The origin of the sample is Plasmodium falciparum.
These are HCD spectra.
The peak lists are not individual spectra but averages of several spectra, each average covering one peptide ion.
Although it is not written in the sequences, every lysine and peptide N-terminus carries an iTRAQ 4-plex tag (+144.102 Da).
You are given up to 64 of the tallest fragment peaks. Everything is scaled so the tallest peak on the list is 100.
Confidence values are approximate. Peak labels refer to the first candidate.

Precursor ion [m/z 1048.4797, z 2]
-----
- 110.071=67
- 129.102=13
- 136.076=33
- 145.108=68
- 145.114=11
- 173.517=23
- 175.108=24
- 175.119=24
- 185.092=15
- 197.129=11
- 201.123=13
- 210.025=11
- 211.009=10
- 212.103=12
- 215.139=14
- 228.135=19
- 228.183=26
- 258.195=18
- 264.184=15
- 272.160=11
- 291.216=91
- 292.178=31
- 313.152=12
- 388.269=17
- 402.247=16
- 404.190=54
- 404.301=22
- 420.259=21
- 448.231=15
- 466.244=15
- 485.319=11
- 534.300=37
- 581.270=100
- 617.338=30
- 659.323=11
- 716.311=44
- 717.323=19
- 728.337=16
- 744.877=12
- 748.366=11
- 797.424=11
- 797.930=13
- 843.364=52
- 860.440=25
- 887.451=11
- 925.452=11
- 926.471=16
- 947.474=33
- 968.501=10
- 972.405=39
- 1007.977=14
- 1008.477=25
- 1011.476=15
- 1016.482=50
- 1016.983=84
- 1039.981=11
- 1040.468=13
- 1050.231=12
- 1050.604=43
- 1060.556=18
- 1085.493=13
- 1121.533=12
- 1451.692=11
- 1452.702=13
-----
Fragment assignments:
mz,ion
145.108,tag ion
264.184,a1+
291.216,y1+
292.178,b1+
402.247,y2-H2O+
420.259,y2+
448.231,b3-H2O+
466.244,b3+
534.300,y3+
581.270,b4+
617.338,y4-CH4SO+
728.337,b5+
843.364,b6+
860.440,y6-CH4SO+
947.474,y7-CH4SO+
972.405,b7+
1011.476,y7+
1016.482,parent-CH4SO++
1016.983,parent-CH4SO++ isotope
1060.556,y8-CH4SO+
1085.493,b8+
1451.692,y11-CH4SO+
1452.702,y11-CH4SO+ isotope
Peptide: FSSDFDELSGWM[Oxidation]NEK
Confidence: uncertain
Other possibilities: FSSDFDELSGW[Oxidation]MNEK - uncertain